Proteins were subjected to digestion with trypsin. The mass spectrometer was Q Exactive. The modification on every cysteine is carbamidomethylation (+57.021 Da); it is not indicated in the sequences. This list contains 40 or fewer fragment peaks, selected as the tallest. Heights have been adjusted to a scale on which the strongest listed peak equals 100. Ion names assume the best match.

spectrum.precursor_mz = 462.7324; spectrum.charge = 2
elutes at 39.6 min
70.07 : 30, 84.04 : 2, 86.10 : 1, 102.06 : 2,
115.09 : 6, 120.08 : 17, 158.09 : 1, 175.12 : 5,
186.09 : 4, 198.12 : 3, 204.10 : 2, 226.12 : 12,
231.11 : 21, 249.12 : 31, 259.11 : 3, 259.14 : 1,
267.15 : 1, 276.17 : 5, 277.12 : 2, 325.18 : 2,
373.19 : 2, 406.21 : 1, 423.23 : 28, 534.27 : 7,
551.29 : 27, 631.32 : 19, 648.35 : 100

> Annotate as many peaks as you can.
175.12 is y1 +R; 276.17 is y2 +T; 423.23 is y3 +F; 551.29 is y4 +Q; 648.35 is y5 +P; 277.12 is b2 +EF; 158.09 is y1-NH3; 259.14 is y2-NH3; 406.21 is y3-NH3; 534.27 is y4-NH3; 267.15 is y4-H2O^2; 631.32 is y5-NH3; 259.11 is b2-H2O; 102.06 is a1; 249.12 is a2; 198.12 is int(PQ-CO); 226.12 is int(PQ); 373.19 is int(FPQ); 70.07 is immonium P; 84.04 is immonium E-H2O; 120.08 is immonium F

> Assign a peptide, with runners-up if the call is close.
* EFPQFTR: secure, 99%

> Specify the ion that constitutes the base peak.
That peak, m/z 648.35, is y5: the last 5 residues (PQFTR), charge 1+.

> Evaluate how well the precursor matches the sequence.
Computed m/z 462.7323, giving +0.1 ppm error.

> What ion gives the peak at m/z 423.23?
The ion observed at m/z 423.23 is y3. It represents the last 3 residues (FTR), charge 1+.